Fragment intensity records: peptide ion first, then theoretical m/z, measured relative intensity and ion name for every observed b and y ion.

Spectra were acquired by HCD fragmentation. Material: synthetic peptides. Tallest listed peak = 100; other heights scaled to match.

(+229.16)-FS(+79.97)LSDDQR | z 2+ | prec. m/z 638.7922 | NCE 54
175.119	66	y1
303.178	100	y2
377.239	24	b1
418.204	5	y3
533.231	1	y4

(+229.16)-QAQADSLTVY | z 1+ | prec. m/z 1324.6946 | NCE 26
358.229	12	b1
429.266	9	b2
557.324	24	b3
628.362	21	b4
743.389	73	b5
768.377	2	y7
830.421	35	b6
943.505	71	b7
1044.552	80	b8
1143.621	100	b9

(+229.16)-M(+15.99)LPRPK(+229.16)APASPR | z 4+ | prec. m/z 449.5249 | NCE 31
175.119	15	y1
264.150	11	y5 2+
272.172	3	y2
351.552	5	y8 3+
359.204	3	y3
372.225	14	b4 2+
377.206	8	b1
399.923	1	b6 3+
423.602	5	b7 3+
430.241	7	y4
435.937	24	y10 3+
473.631	13	y11 3+
479.632	7	b9 3+
490.290	19	b2
508.643	30	b10 3+
526.824	100	y8 2+
540.994	6	b11 3+
598.331	9	y6
653.401	3	y10 2+
709.943	5	y11 2+
762.460	1	b10 2+